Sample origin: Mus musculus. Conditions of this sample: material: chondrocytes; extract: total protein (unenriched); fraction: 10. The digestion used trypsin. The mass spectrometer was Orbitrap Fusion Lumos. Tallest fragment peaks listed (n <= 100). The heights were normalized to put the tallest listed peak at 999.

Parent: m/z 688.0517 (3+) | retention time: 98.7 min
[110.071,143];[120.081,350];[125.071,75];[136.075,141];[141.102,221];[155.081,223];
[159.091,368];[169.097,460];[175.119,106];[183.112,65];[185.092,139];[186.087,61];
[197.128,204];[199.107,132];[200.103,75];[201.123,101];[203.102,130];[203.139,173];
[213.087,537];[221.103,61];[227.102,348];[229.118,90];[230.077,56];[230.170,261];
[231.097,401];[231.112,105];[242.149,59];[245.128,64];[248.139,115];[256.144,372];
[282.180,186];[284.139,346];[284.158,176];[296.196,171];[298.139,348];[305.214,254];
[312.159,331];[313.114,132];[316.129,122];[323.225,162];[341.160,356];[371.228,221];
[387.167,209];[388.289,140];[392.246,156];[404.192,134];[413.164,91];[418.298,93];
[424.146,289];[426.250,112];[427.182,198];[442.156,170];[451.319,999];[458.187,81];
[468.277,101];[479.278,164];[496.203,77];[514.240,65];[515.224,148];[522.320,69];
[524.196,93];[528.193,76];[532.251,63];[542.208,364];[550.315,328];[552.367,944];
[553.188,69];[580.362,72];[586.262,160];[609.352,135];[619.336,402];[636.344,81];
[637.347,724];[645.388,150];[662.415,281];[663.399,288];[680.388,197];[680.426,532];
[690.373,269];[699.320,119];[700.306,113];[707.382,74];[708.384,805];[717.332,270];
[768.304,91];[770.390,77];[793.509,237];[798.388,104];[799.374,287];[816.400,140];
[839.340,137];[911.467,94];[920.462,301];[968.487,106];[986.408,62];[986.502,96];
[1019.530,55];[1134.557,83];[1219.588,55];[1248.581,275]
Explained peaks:
y1	451.319
y2	552.367
y3	680.426
immonium W	159.091
int. GPW	341.160
immonium F	120.081
y3-17	663.399
b8-17	799.374
y3-18	662.415
b7	717.332
whole tag	305.214
y4	793.509
b4-17	387.167
b6-17	586.262
b5-17	515.224
b8	816.400
b4	404.192
b3-17	316.129
b7-18	699.320
a2	248.139
b7-17	700.306
b10-18	968.487
b8-18	798.388
b10	986.502
b9-18	911.467
b5-18	514.240
b5	532.251
Putative peptide: QFGAQANVIGPWIQTK[TMTpro] (confidence 0.99)
Mods: a TMTpro tag on K16
Theoretical neutral mass: 2061.1332 Da
Precursor mass error: +0.0 ppm
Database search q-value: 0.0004
Species: Mus musculus
Residues whose order the peaks leave open: Q1-A4, A6-N7, I9-G10, P11-W12